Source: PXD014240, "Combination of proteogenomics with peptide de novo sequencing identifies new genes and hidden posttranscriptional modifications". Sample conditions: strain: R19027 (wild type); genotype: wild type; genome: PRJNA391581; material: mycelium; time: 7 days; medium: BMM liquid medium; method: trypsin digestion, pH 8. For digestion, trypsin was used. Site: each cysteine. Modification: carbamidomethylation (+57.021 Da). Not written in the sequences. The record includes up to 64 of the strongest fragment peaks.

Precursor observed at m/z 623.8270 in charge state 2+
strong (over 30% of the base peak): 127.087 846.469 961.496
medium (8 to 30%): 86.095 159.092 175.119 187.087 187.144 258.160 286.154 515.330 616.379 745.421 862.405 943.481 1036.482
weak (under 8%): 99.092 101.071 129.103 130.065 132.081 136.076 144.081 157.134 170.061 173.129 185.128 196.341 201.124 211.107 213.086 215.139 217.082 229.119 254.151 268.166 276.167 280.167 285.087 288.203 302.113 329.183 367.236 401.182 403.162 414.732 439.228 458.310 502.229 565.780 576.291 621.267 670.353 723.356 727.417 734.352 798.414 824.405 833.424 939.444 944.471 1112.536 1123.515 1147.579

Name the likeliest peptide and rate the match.
VWDTETGGLIR
Match probability: 99%

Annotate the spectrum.
y9 (961.496) | y8 (846.469) | y6 (616.379) | a2 (258.160) | b2 (286.154) | y7 (745.421) | y5 (515.330) | y9-H2O (943.481) | imm(L/I) (86.095) | imm(W) (159.092) | y1 (175.119) | b3 (401.182) | int. WD (302.113) | y10 (1147.579) | y4 (458.310) | y10-NH3++ (565.780) | int. DT (217.082) | b4 (502.229) | y9-NH3 (944.471) | int. WDT (403.162) | y2 (288.203) | int. TGGL (329.183) | y8-H2O++ (414.732) | y7-H2O (727.417)